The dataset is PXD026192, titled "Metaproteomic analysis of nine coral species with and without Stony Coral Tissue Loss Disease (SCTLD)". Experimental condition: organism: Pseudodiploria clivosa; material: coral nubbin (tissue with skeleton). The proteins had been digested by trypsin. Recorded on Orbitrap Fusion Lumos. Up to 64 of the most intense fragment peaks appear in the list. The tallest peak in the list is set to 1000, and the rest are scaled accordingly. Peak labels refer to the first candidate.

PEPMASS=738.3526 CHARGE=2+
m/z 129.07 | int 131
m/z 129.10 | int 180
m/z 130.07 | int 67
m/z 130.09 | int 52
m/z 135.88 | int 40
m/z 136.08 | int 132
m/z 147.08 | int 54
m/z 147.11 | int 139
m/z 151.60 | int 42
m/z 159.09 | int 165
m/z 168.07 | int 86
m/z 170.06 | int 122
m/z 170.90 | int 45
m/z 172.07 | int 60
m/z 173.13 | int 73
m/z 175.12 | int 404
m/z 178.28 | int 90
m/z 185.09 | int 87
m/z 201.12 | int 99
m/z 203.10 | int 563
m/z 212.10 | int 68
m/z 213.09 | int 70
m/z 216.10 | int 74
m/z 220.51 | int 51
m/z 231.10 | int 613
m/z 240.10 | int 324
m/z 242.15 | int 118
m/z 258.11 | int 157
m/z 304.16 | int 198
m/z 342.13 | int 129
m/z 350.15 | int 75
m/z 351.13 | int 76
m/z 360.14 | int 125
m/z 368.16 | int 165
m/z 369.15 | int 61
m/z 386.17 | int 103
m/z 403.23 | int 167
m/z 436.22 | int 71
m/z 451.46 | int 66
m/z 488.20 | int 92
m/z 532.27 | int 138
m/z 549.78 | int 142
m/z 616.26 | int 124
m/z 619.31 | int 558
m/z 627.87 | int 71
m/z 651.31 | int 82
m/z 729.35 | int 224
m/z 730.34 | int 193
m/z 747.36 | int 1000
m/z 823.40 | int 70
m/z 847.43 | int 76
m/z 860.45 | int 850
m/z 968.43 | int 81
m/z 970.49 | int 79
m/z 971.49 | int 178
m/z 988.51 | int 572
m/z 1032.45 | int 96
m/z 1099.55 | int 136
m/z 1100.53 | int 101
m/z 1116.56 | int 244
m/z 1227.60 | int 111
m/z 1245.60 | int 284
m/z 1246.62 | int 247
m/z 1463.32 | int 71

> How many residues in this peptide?
A total of 12 residues.

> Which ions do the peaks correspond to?
y1 = 175.12 | a2 = 203.10 | b2-H2O = 213.09 | b2 = 231.10 | internal EQ-H2O = 240.10 | internal QI = 242.15 | internal EQ = 258.11 | y2 = 304.16 | b3-H2O = 342.13 | b3 = 360.14 | internal EQQ-H2O = 368.16 | internal EQQ = 386.17 | y3 = 403.23 | b4 = 488.20 | y4 = 532.27 | y9-H2O++ = 549.78 | b5 = 616.26 | y5 = 619.31 | y6-NH3 = 730.34 | y6 = 747.36 | y7 = 860.45 | y8-H2O = 970.49 | y8-NH3 = 971.49 | y8 = 988.51 | y9 = 1116.56 | y10-H2O = 1227.60 | y10 = 1245.60

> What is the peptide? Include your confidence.
TEEQQIQSEVER (secure)